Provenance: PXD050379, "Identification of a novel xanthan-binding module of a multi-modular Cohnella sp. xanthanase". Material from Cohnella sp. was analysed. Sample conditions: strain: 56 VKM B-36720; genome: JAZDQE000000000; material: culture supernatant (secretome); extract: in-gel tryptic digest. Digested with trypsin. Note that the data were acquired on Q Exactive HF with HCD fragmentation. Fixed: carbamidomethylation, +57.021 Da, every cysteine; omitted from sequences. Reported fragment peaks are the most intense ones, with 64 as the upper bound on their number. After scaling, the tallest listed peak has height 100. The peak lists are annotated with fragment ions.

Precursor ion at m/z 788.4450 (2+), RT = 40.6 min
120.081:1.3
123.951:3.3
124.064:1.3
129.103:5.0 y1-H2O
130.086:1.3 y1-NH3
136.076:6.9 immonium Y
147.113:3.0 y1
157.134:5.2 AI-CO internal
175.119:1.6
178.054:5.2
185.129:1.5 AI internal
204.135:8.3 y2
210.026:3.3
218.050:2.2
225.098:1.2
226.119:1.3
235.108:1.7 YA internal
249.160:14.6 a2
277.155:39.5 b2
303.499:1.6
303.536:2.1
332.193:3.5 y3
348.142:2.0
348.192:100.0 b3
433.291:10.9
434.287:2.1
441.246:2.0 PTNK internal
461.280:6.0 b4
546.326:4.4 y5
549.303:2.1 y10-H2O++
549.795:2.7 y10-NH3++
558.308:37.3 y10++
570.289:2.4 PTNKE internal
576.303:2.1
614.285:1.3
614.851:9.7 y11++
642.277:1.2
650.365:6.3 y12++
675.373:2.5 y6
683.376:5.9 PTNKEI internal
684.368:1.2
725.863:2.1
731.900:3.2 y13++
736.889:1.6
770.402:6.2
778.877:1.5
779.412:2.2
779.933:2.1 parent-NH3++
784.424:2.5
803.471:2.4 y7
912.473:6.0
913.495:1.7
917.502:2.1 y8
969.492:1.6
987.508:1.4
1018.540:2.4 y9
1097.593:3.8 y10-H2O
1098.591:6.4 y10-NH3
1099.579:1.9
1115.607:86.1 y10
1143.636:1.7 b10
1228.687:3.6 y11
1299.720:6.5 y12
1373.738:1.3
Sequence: LYAIPTNKEITQGK, probability 99%
Elemental formula: C71H118N18O22 | Mass error: +5.5 ppm | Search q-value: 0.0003 | From protein: ABC transporter substrate-binding protein (KB449_19570, A0ABT6TMN1)